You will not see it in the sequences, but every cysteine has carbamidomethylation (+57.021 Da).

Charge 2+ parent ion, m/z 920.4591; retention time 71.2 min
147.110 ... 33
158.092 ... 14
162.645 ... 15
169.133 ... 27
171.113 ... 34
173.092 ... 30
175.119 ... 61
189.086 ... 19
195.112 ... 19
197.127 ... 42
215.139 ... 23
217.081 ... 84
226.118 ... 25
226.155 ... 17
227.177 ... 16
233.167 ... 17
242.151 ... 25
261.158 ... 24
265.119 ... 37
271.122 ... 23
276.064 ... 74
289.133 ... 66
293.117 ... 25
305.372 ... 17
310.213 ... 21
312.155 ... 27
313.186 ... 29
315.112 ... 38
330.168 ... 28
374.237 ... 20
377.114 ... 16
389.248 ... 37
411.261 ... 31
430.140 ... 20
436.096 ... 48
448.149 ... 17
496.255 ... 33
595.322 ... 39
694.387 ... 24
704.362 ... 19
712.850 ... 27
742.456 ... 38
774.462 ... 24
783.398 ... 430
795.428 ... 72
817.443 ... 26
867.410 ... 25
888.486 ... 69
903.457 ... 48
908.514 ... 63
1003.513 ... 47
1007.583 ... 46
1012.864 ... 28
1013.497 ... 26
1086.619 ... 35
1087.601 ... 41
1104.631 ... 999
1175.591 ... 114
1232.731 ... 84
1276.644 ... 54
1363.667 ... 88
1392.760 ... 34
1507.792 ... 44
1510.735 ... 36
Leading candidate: SEIFSTATDNQSAVTIR
Est. probability: 0.99
Alternatives: none
Mods: none | Calculated monoisotopic mass: 1838.9010 Da | Error: +1.4 ppm | Intensity explained: 18% | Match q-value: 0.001 | From protein: Uncharacterized protein (g.4351, A0A1B6GPV2) | Residues: 417-433
Annotation: 158.092 (y1-NH3) | 175.119 (y1) | 189.086 (a2) | 217.081 (b2) | 312.155 (b3-H2O) | 330.168 (b3) | 389.248 (y3) | 888.486 (y8) | 1003.513 (y9) | 1175.591 (y11) | 1276.644 (y12) | 1363.667 (y13) | 1510.735 (y14)

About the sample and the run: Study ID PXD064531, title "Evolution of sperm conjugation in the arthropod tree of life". Sample conditions: organism: Cuerna striata; material: spermatostyles (pooled from several males); extract: SDS-PAGE gel slice, in-gel tryptic digest; fraction: gel slice 2. Digested with trypsin. Measurements were performed with Orbitrap Fusion Lumos as the instrument.